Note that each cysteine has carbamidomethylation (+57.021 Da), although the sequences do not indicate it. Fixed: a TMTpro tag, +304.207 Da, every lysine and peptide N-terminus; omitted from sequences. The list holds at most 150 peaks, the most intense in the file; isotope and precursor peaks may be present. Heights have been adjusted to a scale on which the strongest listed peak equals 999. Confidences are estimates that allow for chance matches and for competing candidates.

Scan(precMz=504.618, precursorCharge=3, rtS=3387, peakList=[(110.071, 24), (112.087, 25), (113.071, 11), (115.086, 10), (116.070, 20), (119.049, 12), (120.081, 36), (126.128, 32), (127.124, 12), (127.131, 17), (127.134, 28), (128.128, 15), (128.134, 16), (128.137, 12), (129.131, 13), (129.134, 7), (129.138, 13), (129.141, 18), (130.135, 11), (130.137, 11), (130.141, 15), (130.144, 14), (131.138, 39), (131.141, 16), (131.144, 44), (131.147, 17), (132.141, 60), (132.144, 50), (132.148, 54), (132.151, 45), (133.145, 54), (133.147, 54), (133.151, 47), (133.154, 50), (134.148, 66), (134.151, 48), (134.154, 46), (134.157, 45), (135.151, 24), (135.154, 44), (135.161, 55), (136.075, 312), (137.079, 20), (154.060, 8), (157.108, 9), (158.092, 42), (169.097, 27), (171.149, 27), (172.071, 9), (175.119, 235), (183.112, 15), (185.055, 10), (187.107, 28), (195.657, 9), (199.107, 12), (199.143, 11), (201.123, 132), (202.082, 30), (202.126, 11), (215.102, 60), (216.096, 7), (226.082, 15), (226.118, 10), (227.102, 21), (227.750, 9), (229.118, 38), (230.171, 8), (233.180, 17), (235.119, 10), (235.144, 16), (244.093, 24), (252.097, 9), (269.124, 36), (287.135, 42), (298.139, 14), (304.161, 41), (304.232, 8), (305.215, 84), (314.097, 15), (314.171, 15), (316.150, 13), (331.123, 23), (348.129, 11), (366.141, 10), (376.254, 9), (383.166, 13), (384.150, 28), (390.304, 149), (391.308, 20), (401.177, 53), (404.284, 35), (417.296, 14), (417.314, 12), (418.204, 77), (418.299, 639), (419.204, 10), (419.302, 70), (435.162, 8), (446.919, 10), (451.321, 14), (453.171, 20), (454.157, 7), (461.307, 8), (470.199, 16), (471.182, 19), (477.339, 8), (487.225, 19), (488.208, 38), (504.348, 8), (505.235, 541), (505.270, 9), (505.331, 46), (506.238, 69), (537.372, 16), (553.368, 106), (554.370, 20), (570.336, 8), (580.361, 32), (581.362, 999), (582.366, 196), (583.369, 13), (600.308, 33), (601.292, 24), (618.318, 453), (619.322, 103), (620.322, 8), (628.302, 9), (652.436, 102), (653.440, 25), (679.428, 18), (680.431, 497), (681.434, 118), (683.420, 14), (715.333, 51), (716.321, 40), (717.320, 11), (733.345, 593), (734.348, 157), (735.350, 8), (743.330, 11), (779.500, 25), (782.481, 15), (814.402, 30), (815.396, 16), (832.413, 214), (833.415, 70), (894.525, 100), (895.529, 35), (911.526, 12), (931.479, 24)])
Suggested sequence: IYVVDLSNER
Chance of being right: 99%
Next best: n/a
Calculated monoisotopic mass: 1510.8316 Da
Explained intensity: 84%
Bonds covered: 8 of 9
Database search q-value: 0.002
Stretches of unproven order: L6-S7
What each peak is: 581.362: b2 | 418.299: b1 | 733.345: y6 | 680.431: b3 | 618.318: y5 | 136.075: Y immonium | 175.119: y1 | 832.413: y7 | 582.366: b2 iso1 | 734.348: y6 iso1 | 390.304: a1 | 201.123: internal LS | 681.434: b3 iso1 | 553.368: a2 | 619.322: y5 iso1 | 652.436: a3 | 894.525: b5 | 305.215: tag ion | 418.204: y3 | 419.302: b1 iso1 | 833.415: y7 iso1 | 134.148: reporter ion | 132.141: reporter ion | 215.102: internal VD | 135.161: reporter ion | 133.147: reporter ion | 133.145: reporter ion | 132.148: reporter ion | 401.177: y3-NH3 | 715.333: y6-H2O | 133.154: reporter ion | 132.144: reporter ion | 134.151: reporter ion | 133.151: reporter ion | 134.154: reporter ion | 134.157: reporter ion | 132.151: reporter ion | 131.144: reporter ion | 135.154: reporter ion | 158.092: y1-NH3 | 287.135: y2-NH3 | 304.161: y2 | 716.321: y6-NH3 | 131.138: reporter ion | 488.208: y4-NH3 | 229.118: internal DL | 895.529: b5 iso1 | 600.308: y5-H2O | 126.128: reporter ion | 202.082: internal SN | 814.402: y7-H2O | 127.134: reporter ion | 187.107: internal VD-CO | 171.149: internal VV-CO | 779.500: b4 | 653.440: a3 iso1 | 112.087: R-NH3 immonium | 135.151: reporter ion | 244.093: internal NE | 931.479: y8 | 601.292: y5-NH3 | 331.123: internal SNE | 554.370: a2 iso1 | 137.079: Y immonium iso1 | 391.308: a1 iso1 | 487.225: y4-H2O | 129.141: reporter ion | 127.131: reporter ion | 131.147: reporter ion | 131.141: reporter ion | 128.134: reporter ion | 183.112: internal LS-H2O | 314.171: internal VVD | 128.128: reporter ion | 130.141: reporter ion | 226.082: internal NE-H2O | 130.144: reporter ion | 298.139: internal DLS-H2O | 316.150: internal DLS | 129.138: reporter ion | 129.131: reporter ion | 583.369: b2 iso2 | 128.137: reporter ion | 127.124: reporter ion | 199.143: internal VV | 202.126: internal LS iso1 | 130.137: reporter ion | 130.135: reporter ion | 717.320: y6-NH3 iso1 | 419.204: y3 iso1 | 157.108: y1-H2O | 735.350: y6 iso2 | 620.322: y5 iso2 | 216.096: internal NE-CO | 129.134: reporter ion

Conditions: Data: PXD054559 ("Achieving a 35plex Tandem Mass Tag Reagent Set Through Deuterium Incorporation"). In terms of species, the sample is from Homo sapiens. Experimental condition: material: cells. enzyme=trypsin. Peptides were fragmented with HCD.